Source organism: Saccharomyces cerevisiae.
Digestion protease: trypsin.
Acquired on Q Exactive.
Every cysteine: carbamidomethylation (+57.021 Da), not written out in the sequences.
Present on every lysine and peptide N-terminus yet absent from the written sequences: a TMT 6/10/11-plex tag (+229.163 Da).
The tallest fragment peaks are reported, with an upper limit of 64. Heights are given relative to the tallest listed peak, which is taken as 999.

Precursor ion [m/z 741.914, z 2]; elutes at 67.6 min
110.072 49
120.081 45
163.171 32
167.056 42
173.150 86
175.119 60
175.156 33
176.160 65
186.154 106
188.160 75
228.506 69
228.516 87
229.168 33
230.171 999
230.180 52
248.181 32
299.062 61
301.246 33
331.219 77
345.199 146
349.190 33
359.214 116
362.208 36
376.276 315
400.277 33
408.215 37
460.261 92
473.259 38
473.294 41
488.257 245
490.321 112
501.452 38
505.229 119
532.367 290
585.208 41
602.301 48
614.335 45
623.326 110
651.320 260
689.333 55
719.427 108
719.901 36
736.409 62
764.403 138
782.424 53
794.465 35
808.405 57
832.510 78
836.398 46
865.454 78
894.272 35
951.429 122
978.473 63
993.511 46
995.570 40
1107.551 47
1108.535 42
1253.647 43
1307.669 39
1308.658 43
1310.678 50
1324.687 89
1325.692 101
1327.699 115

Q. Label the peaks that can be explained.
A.
230.171 → cleaved tag
331.219 → a1
359.214 → b1
376.276 → y1
460.261 → a2
473.294 → y2-17
488.257 → b2
490.321 → y2
623.326 → a3
651.320 → b3
719.427 → y4
736.409 → a4
764.403 → b4
832.510 → y5
865.454 → b5
993.511 → b6
995.570 → y6
1107.551 → b7

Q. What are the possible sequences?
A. EEYLTQNK
Certainty: 99%
Next best: -

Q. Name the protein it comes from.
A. Eisosome protein 1 (EIS1, Q05050), residues 702 to 709.